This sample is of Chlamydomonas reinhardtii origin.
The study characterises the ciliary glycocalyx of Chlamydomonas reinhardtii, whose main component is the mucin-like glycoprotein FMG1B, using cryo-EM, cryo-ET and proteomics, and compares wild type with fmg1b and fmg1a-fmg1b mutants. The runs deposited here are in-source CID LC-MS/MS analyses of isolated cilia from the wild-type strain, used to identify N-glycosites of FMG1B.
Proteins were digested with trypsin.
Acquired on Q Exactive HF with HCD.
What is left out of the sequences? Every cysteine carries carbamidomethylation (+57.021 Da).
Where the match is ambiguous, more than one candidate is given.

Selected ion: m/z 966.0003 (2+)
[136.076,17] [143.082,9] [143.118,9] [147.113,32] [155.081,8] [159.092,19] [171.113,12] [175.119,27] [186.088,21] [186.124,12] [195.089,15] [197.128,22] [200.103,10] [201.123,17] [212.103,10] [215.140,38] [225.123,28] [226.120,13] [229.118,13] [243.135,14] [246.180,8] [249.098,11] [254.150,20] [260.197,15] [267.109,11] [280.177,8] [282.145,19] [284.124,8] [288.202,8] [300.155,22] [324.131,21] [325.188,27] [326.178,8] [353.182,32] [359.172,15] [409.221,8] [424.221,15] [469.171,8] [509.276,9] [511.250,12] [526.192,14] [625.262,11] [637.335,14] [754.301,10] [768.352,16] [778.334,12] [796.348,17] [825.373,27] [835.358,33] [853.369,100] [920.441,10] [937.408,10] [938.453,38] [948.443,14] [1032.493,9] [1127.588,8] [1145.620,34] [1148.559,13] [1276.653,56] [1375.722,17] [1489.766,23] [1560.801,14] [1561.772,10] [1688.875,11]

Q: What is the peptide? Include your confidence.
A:
#1 ELGAANVMGEVSRDELLK (confidence 99%)

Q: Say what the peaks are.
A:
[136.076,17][unknown] [143.082,9][unknown] [143.118,9][unknown] [147.113,32][y1] [155.081,8][unknown] [159.092,19][unknown] [171.113,12][unknown] [175.119,27][unknown] [186.088,21][unknown] [186.124,12][unknown] [195.089,15][unknown] [197.128,22][unknown] [200.103,10][int. GAA] [201.123,17][unknown] [212.103,10][unknown] [215.140,38][a2] [225.123,28][b2-H2O] [226.120,13][unknown] [229.118,13][unknown] [243.135,14][b2] [246.180,8][unknown] [249.098,11][unknown] [254.150,20][unknown] [260.197,15][y2] [267.109,11][unknown] [280.177,8][unknown] [282.145,19][b3-H2O] [284.124,8][unknown] [288.202,8][unknown] [300.155,22][b3] [324.131,21][unknown] [325.188,27][unknown] [326.178,8][unknown] [353.182,32][b4-H2O] [359.172,15][unknown] [409.221,8][unknown] [424.221,15][b5-H2O] [469.171,8][unknown] [509.276,9][unknown] [511.250,12][unknown] [526.192,14][unknown] [625.262,11][unknown] [637.335,14][b7-H2O] [754.301,10][unknown] [768.352,16][unknown] [778.334,12][unknown] [796.348,17][unknown] [825.373,27][unknown] [835.358,33][unknown] [853.369,100][unknown] [920.441,10][unknown] [937.408,10][unknown] [938.453,38][unknown] [948.443,14][unknown] [1032.493,9][unknown] [1127.588,8][unknown] [1145.620,34][y10] [1148.559,13][unknown] [1276.653,56][y11] [1375.722,17][y12] [1489.766,23][y13] [1560.801,14][y14] [1561.772,10][unknown] [1688.875,11][y16]

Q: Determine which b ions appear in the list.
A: b2 and b3.

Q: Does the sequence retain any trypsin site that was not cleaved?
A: 1, after R13.